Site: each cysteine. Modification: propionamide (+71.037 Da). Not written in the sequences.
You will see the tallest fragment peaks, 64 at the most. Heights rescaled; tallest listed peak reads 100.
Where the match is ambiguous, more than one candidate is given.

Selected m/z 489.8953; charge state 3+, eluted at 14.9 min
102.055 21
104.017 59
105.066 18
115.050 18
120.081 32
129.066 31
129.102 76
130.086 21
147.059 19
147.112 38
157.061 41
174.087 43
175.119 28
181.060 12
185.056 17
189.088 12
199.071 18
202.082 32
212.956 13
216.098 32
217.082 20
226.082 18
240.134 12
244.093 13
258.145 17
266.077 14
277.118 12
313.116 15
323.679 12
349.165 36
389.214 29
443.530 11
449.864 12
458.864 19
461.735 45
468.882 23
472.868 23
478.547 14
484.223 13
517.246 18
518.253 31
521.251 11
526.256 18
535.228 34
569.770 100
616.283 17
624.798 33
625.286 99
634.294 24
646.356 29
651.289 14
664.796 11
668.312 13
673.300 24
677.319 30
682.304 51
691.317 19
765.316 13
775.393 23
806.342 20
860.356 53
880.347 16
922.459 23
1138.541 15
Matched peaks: 147.112: y1+ +K, 389.214: y3+ +NQ, 518.253: y4+ +E, 646.356: y5+ +K, 323.679: y5++, 775.393: y6+ +E, 922.459: y7+ +F, 461.735: y7++, 526.256: y8++ +E, 1138.541: y9+ +S, 569.770: y9++, 677.319: y11++ +SQ, 202.082: b2+ +NS, 129.102: y1-H2O+, 130.086: y1-NH3+, 258.145: y2-NH3+, 517.246: y8-H2O++, 624.798: y10-H2O++, 625.286: y10-NH3++, 668.312: y11-H2O++, 185.056: b2-NH3+, 313.116: b3-NH3+, 174.087: a2+, 484.223: p-NH3+++, 189.088: int(SE-CO), 199.071: int(SE-H2O), 216.098: int(SQ), 217.082: int(SE), 226.082: int(EN-H2O), 244.093: int(EN), 277.118: int(EF), 102.055: imm(E), 120.081: imm(F)
Possible peptides:
1. NSQSEFEKENQK, probability 99%
Modified residues: none
Formula: C60H94N18O25
Intensity explained: 58%
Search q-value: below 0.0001
Source protein: Early endosome antigen 1 (EEA1, A0AAA9T7M1)
Species: Bos taurus
Neutral mass: 1466.664 Da
Order not fixed by the main ion series: N10-Q11

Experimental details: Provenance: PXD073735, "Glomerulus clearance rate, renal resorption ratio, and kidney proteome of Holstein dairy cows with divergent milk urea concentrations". Species: Bos taurus. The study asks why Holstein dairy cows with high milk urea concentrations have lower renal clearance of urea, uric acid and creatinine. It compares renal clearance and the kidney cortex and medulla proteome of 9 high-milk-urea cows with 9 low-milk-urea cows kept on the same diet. Experimental condition: strain: German Holstein; material: kidney cortex and medulla; medium: total mixed ration, 15% crude protein. Proteins were subjected to digestion with trypsin. Which instrument? Q Exactive HF.